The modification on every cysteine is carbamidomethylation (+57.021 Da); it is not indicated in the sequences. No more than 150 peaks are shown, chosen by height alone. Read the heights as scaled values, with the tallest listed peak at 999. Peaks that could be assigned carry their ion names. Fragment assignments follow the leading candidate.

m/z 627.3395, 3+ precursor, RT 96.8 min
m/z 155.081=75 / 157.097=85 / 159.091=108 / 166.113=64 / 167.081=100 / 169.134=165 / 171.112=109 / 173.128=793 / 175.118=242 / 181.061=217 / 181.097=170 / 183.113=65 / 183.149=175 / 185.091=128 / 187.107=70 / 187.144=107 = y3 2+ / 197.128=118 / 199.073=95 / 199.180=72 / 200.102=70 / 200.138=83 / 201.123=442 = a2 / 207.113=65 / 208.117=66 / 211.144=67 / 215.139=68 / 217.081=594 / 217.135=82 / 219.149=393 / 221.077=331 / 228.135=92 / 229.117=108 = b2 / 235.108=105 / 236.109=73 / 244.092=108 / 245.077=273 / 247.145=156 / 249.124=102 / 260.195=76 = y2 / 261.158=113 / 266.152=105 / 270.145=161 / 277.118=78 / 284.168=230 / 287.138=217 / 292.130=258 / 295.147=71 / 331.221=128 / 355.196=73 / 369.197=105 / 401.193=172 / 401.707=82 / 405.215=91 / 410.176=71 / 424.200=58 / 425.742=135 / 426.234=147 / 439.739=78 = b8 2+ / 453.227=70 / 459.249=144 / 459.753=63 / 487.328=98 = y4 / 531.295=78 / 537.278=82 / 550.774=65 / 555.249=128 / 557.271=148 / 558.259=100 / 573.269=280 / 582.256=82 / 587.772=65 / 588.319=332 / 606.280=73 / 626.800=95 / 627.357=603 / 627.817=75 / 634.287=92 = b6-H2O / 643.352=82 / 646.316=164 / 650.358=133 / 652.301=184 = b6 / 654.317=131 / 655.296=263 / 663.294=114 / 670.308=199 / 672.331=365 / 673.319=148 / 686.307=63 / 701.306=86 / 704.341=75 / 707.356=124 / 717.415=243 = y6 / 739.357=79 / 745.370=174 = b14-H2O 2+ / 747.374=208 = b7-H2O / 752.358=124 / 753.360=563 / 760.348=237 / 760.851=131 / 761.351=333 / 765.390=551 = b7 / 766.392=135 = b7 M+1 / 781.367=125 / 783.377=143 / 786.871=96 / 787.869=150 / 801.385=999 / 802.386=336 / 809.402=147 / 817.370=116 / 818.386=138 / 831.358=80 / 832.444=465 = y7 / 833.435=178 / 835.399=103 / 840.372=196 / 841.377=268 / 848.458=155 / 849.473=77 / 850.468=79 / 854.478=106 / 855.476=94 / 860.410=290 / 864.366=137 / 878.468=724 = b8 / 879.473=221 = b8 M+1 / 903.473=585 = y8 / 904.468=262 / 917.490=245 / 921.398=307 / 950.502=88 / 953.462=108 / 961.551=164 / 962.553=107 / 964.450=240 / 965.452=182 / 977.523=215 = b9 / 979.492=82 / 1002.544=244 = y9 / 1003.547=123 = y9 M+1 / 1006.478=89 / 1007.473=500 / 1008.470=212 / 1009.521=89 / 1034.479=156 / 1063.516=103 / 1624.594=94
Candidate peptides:
1) DLGQHTLIVADTENLLK (99%)
Monoisotopic mass: 1879.0051 Da | Mass error: -4.5 ppm | From protein: Dolichyl-diphosphooligosaccharide--protein glycosyltransferase 48 kDa subunit (Ddost, G3H9T1) | Protein positions: 151-167 | Neutral mass: 1878.997 Da | Peptide ends: one end was not made by the enzyme

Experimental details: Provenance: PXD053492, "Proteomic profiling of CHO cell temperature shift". The biological material was derived from Cricetulus griseus. The enzyme used for digestion was trypsin. Spectra from Orbitrap Eclipse, fragmentation method HCD.